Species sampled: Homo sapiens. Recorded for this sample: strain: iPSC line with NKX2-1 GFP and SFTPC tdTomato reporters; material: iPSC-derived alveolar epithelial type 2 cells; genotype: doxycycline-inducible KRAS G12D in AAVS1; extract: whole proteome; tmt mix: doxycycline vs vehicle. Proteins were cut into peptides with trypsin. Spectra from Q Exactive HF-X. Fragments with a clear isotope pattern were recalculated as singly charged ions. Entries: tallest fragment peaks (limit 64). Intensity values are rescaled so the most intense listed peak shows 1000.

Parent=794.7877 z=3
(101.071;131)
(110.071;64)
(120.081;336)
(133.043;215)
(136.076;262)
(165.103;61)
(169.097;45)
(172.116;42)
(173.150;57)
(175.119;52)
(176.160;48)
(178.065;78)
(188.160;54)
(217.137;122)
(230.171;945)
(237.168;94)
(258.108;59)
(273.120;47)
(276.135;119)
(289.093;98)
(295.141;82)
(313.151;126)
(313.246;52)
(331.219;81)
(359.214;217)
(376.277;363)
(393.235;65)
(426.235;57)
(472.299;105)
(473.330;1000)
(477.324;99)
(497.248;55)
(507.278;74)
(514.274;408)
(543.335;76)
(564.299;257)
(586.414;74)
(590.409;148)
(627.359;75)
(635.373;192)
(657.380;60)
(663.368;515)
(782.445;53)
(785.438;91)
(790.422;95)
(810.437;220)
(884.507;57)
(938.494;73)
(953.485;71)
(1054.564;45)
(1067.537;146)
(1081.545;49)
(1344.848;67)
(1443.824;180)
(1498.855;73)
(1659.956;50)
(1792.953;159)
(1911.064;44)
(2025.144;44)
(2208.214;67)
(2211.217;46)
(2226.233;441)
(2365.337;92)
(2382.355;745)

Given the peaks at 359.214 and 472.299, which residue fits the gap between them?
The difference is 113.085, which corresponds to leucine or isoleucine (L/I), residue mass 113.084.

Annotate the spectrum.
376.277 [y1], 477.324 [y2], 590.409 [y3], 1054.564 [y7], 1498.855 [y9], 1911.064 [y13], 359.214 [b1], 472.299 [b2], 543.335 [b3], 657.380 [b4], 785.438 [b5], 884.507 [b6], 1443.824 [b9], 1792.953 [b12], 331.219 [a1], 2382.355 [prec], 101.071 [imm(Q)], 120.081 [imm(F)], 230.171 [intact tag]

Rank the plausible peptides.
{"[+229.1629]-ELANQVSK[+229.1629]DFSDITK[+229.1629]": "near certain, 99%"}

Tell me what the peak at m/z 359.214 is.
The ion at m/z 359.214 is b1, corresponding to the first residue (E), charge 1+.

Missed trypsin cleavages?
Yes: after K8 (1 in all).

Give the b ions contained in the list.
b1, b2, b3, b4, b5, b6, b9 and b12.

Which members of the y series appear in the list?
y1, y2, y3, y7, y9 and y13.